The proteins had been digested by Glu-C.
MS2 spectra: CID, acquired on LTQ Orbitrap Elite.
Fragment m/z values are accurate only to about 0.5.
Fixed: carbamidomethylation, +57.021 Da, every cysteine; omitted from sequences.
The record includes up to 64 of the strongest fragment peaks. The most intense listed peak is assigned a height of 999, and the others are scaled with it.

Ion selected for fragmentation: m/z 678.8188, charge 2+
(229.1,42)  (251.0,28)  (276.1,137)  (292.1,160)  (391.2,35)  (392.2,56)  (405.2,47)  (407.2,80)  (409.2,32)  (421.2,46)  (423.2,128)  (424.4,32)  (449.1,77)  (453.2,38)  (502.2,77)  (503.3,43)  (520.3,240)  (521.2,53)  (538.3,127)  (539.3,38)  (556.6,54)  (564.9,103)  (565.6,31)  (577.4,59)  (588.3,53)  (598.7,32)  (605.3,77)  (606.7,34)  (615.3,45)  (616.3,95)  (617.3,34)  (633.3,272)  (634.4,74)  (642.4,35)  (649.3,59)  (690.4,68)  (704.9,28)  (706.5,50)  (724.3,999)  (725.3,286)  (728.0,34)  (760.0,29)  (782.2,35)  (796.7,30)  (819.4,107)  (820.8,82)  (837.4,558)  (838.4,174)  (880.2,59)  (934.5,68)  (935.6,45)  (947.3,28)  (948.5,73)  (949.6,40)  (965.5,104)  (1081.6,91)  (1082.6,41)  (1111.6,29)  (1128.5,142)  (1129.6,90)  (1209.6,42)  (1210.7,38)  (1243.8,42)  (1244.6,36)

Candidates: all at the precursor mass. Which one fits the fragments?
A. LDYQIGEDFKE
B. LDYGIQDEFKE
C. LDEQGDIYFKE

The answer is LDYQIGEDFKE, option A. Compare the matched b and y ions: 19 for A, 14 for B and 10 for C.

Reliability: confident
Fragment annotation: y2 = 276.1; y3 = 423.2; y4 = 538.3; y6 = 724.3; y7 = 837.4; y8 = 965.5; y9 = 1128.5; y9++ = 564.9; b2 = 229.1; b3 = 392.2; b4 = 520.3; b5 = 633.3; b6 = 690.4; b7 = 819.4; b8 = 934.5; b9 = 1081.6; b10 = 1209.6; y3-H2O = 405.2; y5-H2O = 649.3; y8-NH3 = 948.5; y9-NH3 = 1111.6; b4-H2O = 502.2; b5-H2O = 615.3; b5-NH3 = 616.3; y3 iso1 = 424.4; y4 iso1 = 539.3; b5-NH3 iso1 = 617.3; b5 iso1 = 634.4; y6 iso1 = 725.3; y7 iso1 = 838.4; b8 iso1 = 935.6; y8-NH3 iso1 = 949.6; b9 iso1 = 1082.6; y9 iso1 = 1129.6; b10 iso1 = 1210.7